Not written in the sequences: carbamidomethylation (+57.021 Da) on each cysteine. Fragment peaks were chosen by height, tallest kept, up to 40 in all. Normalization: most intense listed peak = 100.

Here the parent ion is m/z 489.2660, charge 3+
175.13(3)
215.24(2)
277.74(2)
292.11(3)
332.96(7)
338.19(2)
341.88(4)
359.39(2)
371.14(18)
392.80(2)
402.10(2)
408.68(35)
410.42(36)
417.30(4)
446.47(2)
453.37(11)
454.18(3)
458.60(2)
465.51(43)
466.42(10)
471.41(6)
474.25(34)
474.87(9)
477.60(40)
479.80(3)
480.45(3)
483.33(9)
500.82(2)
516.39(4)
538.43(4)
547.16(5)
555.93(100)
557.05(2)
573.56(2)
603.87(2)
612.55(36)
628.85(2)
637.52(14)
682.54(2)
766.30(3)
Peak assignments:
175.13	y1 +R
417.30	y3 +NK
277.74	y4(2+) +H
682.54	y5 +Q
341.88	y5(2+)
410.42	y6(2+) +H
474.25	y7(2+) +Q
555.93	y8(2+) +Y
371.14	y8(3+)
612.55	y9(2+) +L
408.68	y9(3+)
338.19	b3-H2O
766.30	b6-H2O
516.39	b8-H2O(2+)
637.52	b10-H2O(2+)
483.33	precursor-H2O(3+)
Peptide: ELLYQHQHNKR
Conf.: high, 99%
Elemental formula: C64H100N22O18
Precursor mass error: +12.0 ppm
Intensity explained: 65%
Bond coverage: 8 of 10
Precursor neutral mass: 1464.776 Da
Residues whose order the peaks leave open: E1-L2, N9-K10

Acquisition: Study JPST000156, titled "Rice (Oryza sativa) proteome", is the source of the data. Taxonomy: Oryza sativa. Conditions of this sample: material: undifferentiated cultured cells; extract: tryptic digest; fraction: IEF fraction 5. Proteolysis: trypsin. The instrument in this experiment was LTQ Orbitrap. Expect fragment mass errors of up to 0.5 m/z.